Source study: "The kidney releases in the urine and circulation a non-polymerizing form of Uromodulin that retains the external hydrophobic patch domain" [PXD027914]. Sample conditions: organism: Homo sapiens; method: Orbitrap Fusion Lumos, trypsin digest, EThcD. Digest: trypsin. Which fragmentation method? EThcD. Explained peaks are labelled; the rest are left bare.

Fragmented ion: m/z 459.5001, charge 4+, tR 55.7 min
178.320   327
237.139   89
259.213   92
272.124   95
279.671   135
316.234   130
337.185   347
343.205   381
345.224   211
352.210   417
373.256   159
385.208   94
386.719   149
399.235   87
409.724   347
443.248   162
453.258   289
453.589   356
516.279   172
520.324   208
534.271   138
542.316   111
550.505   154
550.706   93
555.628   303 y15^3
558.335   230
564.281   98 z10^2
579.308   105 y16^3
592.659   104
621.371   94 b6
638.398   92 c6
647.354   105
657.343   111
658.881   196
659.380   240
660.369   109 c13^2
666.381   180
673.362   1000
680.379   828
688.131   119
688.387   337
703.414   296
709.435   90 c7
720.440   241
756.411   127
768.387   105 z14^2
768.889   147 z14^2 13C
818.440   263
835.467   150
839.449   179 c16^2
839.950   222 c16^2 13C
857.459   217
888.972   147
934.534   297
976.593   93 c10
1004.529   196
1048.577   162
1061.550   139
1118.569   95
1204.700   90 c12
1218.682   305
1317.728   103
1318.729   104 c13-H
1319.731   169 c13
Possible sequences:
  VAISLHAVPAEVDDSRR: fairly high, 90%
Formula: C78H131N25O26
Precursor error: +0.9 ppm
Backbone bonds with an ion: 9 of 16
Residues whose order the peaks leave open: S4-H6, V8-A10, E11-V12, D14-R16